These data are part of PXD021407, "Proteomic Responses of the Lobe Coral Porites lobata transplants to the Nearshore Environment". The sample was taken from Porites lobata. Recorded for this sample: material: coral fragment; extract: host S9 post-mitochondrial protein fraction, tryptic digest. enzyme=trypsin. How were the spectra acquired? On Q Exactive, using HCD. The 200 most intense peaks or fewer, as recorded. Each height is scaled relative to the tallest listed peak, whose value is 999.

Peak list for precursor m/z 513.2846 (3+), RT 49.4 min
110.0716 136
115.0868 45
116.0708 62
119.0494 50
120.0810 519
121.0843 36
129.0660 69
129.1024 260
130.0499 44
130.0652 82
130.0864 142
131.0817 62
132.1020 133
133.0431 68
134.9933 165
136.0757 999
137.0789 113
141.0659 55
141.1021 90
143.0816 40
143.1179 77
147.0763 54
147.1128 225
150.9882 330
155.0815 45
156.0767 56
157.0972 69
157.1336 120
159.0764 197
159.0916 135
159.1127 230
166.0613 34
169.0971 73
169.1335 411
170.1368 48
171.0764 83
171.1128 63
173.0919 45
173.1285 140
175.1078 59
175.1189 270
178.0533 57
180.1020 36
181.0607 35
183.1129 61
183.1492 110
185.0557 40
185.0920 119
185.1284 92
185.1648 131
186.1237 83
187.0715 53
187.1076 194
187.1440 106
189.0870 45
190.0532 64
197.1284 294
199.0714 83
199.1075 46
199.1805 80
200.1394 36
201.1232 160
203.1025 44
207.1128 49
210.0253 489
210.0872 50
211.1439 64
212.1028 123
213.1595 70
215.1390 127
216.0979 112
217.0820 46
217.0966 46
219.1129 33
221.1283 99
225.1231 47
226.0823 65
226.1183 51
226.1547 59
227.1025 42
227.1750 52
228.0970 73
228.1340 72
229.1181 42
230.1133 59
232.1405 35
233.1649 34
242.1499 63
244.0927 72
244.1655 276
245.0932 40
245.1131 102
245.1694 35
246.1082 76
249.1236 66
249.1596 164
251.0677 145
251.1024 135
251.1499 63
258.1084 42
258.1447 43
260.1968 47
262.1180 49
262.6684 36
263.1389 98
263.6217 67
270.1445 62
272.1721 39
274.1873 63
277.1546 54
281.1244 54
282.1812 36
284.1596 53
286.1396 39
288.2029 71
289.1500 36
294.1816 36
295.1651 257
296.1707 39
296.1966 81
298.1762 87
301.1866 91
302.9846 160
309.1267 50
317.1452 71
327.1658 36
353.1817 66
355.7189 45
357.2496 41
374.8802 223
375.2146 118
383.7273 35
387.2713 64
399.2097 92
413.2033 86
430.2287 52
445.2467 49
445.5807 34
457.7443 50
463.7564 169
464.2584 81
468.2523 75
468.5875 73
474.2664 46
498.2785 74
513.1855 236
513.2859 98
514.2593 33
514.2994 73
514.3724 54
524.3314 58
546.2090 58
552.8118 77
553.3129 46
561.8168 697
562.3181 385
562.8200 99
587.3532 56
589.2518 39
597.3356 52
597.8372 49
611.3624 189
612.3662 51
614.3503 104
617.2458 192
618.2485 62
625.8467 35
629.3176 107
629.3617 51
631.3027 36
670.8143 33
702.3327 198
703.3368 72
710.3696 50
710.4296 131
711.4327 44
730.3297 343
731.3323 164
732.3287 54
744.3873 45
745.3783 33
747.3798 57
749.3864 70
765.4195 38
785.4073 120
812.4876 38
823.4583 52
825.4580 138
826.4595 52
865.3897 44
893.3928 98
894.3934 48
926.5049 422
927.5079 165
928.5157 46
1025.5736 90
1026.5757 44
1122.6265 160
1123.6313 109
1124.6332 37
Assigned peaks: 175.1189 [y1 +R], 274.1873 [y2 +V], 387.2713 [y3 +L], 524.3314 [y4 +H], 262.6684 [y4++], 611.3624 [y5 +S], 710.4296 [y6 +V], 355.7189 [y6++], 825.4580 [y7 +D], 926.5049 [y8 +T], 463.7564 [y8++], 1025.5736 [y9 +V], 1122.6265 [y10 +P], 561.8168 [y10++], 597.3356 [y11++ +A], 625.8467 [y12++ +G], 187.1076 [b2 +VS], 552.8118 [y10-H2O++], 169.0971 [b2-H2O], 270.1445 [b3-H2O], 327.1658 [b4-H2O], 159.1127 [a2], 513.2859 [precursor+++], 212.1028 [int TGA-H2O], 226.1183 [int GAP], 228.0970 [int STG-H2O], 230.1133 [int TGA], 246.1082 [int STG], 298.1762 [int PVT], 317.1452 [int STGA], 413.2033 [int PVTD], 110.0716 [immonium H], 464.2584 [y8++ isotope], 553.3129 [y10-H2O++ isotope], 562.3181 [y10++ isotope], 562.8200 [y10++ 2nd isotope], 597.8372 [y11++ isotope], 612.3662 [y5 isotope], 711.4327 [y6 isotope], 826.4595 [y7 isotope], 927.5079 [y8 isotope], 928.5157 [y8 2nd isotope], 1026.5757 [y9 isotope], 1123.6313 [y10 isotope], 1124.6332 [y10 2nd isotope]
Sequence: VSTGAPVTDVSHLVR - confident
Calculated mass: 1536.8260 Da
Precursor error: +3.9 ppm
Matched intensity: 26%
Bonds covered: 13 of 14
Taxon: Porites lobata